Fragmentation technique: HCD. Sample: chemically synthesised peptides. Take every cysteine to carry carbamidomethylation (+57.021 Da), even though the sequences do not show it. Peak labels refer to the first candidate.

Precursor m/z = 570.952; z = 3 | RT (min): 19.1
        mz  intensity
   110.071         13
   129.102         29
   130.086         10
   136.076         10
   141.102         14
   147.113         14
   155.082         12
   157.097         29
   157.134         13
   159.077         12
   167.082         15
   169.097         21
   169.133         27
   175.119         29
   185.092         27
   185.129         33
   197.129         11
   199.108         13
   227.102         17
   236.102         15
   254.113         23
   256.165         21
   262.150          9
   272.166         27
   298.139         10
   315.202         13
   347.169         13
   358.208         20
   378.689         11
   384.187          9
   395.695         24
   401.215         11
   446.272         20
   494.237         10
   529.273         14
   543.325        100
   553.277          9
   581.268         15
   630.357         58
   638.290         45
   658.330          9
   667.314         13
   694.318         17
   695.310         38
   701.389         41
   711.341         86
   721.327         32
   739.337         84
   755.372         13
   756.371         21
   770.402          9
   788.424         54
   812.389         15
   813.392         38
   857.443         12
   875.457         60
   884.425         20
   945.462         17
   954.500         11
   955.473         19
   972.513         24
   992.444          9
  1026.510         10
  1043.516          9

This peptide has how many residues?
Its length is 17 residues.

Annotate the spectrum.
- y_1, 175.119
- y_2, 262.150
- y_4, 446.272
- y_5, 543.325
- y_5(2+), 272.166
- y_6, 630.357
- y_7, 701.389
- y_8, 788.424
- y_9, 875.457
- y_10, 972.513
- b_4, 494.237
- b_5, 581.268
- b_6, 638.290
- b_7, 739.337
- y_3-NH3, 358.208
- y_9-H2O, 857.443
- y_10-H2O, 954.500
- b_7-H2O, 721.327
- b_10-H2O, 992.444
- a_5, 553.277
- a_7, 711.341
- int PA-CO, 141.102
- int PS-CO, 157.097
- int AL-CO, 157.134
- int GT, 159.077
- int PS-H2O, 167.082
- int PA, 169.097
- int PS, 185.092
- int AL, 185.129
- int TP, 199.108
- immonium Y, 136.076

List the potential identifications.
  RYSSSGTPSSASPALSR, probability 99%

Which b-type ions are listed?
b4, b5, b6 and b7.

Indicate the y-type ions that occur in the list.
y1, y2, y4, y5, y6, y7, y8, y9 and y10.